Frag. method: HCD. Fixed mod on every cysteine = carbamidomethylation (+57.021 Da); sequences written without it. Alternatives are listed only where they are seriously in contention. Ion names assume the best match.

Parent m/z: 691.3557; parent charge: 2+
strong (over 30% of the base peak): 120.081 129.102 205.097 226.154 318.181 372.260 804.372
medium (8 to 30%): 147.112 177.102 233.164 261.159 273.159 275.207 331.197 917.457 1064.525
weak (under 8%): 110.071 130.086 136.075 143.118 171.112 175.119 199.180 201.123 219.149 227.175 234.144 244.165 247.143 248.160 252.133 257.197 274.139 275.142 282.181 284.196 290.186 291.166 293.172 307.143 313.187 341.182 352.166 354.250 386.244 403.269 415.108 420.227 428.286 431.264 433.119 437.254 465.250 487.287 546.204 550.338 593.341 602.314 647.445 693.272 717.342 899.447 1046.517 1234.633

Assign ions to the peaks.
y(1) (147.112), y(2) (275.207), y(3) (372.260), y(4) (487.287), y(5) (602.314), y(6) (717.342), y(7) (804.372), y(8) (917.457), y(9) (1064.525), y(11) (1234.633), b(2) (205.097), b(3) (318.181), b(4) (465.250), y(1)-18 (129.102), y(1)-17 (130.086), y(2)-18 (257.197), y(3)-18 (354.250), y(8)-18 (899.447), y(9)-18 (1046.517), a(2) (177.102), a(3) (290.186), a(4) (437.254), internal GL-28 (143.118), internal GL (171.112), internal LS (201.123), internal PK (226.154), internal LF-28 (233.164), internal LF (261.159), internal DPK (341.182), internal GLFL (431.264), internal SDDD (433.119), immonium F (120.081)

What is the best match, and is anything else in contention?
FGLFLSDDDPKK (confidence 99%)